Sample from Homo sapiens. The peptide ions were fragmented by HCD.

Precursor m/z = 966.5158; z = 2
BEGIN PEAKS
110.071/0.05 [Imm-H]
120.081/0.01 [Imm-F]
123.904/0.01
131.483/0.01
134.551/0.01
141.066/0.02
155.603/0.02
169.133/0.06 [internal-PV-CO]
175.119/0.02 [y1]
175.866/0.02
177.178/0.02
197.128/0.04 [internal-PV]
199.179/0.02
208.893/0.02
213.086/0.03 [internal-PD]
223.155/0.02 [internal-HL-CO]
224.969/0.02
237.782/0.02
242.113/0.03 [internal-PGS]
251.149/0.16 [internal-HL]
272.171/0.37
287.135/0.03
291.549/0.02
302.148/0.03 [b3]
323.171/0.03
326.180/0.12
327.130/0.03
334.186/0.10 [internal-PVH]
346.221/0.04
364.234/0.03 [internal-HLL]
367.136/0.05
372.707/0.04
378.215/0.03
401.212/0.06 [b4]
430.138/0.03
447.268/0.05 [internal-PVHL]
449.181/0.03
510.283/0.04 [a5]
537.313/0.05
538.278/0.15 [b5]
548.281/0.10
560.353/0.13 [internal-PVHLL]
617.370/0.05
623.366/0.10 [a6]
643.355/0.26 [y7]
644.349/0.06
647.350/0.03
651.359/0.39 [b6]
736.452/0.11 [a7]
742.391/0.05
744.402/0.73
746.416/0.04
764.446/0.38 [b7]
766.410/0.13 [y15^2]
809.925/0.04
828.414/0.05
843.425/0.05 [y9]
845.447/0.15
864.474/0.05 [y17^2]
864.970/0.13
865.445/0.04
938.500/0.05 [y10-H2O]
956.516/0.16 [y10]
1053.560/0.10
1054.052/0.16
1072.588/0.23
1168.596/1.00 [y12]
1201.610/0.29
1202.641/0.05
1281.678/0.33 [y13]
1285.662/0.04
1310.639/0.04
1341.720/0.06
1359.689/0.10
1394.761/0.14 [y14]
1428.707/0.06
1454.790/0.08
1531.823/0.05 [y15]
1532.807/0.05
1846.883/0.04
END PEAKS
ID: GFPVHLLPDIAEPGSVAGR [near certain, 99%]
Intensity explained: 52%
Observed mass: 1931.017 Da
Order not shown by the fragments: G1-F2, P8-D9, A11-E12, P13-G18